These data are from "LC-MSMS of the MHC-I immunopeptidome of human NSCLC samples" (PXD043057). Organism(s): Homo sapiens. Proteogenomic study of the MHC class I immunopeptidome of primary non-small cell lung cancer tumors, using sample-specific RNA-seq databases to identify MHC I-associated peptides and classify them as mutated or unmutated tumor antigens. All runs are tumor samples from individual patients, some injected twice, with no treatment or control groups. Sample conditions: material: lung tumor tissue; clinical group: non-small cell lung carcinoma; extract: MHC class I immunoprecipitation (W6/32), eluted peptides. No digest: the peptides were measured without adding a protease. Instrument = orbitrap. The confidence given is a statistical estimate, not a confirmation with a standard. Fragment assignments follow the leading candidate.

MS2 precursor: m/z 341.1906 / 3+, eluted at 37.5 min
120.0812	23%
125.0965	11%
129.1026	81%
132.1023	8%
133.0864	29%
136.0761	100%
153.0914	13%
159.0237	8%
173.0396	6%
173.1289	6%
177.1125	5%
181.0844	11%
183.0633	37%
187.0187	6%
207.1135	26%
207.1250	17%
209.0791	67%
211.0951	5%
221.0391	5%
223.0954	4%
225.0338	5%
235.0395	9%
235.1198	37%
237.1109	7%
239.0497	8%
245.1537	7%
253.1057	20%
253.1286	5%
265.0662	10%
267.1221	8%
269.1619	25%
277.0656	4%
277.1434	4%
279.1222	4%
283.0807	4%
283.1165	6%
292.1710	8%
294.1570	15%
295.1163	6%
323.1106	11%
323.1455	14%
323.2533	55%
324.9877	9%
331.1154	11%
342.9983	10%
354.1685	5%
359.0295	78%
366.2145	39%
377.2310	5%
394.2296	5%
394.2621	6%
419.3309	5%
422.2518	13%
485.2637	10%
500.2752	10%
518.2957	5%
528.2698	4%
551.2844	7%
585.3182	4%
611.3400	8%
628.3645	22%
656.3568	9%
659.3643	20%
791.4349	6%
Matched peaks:
132.1023 y1
269.1619 y2
366.2145 y3
659.3643 y6
394.2296 y7(2+)
656.3568 b6
485.2637 y4-H2O
207.1135 a2
294.1570 int. GVH
422.2518 int. KGVH
136.0761 imm(Y)
Proposed peptide: AYKGVHPHI
Conf.: 99%
Formula: C48H72N14O11 | Monoisotopic mass: 1020.5505 Da | Mass error: -0.5 ppm | Share of listed intensity explained: 26% | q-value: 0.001 | Organism: Homo sapiens | Stretches of unproven order: A1-Y2, G4-H6